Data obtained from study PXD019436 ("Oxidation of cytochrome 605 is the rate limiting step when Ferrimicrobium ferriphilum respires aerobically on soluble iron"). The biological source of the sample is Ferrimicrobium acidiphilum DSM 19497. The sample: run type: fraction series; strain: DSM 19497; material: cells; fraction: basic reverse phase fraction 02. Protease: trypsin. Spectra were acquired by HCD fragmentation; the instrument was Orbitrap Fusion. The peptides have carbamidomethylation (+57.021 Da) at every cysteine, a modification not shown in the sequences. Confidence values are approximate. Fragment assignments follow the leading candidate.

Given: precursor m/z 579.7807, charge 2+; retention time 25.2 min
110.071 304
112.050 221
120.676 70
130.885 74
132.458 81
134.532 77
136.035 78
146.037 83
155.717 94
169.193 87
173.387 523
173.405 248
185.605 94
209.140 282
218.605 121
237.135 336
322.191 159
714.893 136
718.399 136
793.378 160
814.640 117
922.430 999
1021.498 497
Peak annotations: 922.430 y7, 1021.498 y8, 237.135 b2, 110.071 imm H, 209.140 a2, 322.191 y2
Proposed peptides:
1) HVENVEEFR (secure)
Chemical formula: C50H75N15O17; Calculated monoisotopic mass: 1157.5465 Da; Error: +0.3 ppm; Bond coverage: 3 of 8; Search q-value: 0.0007; Source protein: Putative formate dehydrogenase (FEAC_13830, A0A0D8FUU6); Measured neutral mass: 1157.547 Da; Cleavage: one end was not made by the enzyme; Order not shown by the fragments: E3-E7, F8-R9